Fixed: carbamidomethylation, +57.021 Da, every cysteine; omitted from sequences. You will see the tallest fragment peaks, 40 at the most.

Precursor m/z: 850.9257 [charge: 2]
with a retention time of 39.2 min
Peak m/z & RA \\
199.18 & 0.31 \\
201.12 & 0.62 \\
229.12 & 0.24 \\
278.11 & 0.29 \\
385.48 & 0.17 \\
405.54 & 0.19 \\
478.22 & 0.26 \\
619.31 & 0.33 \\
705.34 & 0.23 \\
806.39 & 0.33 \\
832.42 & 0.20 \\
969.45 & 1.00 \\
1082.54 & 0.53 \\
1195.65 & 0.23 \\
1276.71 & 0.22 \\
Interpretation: DLYNLLYTNLDDTK
Probability correct: 90%
Modified residues: none
Chemical formula: C76H117N17O27
Theoretical neutral mass: 1699.8305 Da
Precursor mass error: +3.7 ppm
Bonds covered: 6 of 13
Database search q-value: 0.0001
Measured neutral mass: 1699.837 Da
Order not shown by the fragments: D1-L2, Y3-L5, N9-L10, D11-K14
Ion assignments:
| m/z | ion |
|---|---|
| 201.12 | a2 |
| 229.12 | b2 |
| 278.11 | internal YN |
| 478.22 | y4 |
| 619.31 | b5 |
| 705.34 | y6 |
| 806.39 | y7 |
| 969.45 | y8 |
| 1082.54 | y9 |

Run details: Experimental condition: organism: Plasmodium falciparum; strain: NF54; extract: streptavidin pull-down of biotinylated proteins; method: nanoLC-MS/MS Orbitrap Exploris 480 DDA positive mode. Proteins were cut into peptides with trypsin. Fragmentation was carried out by HCD.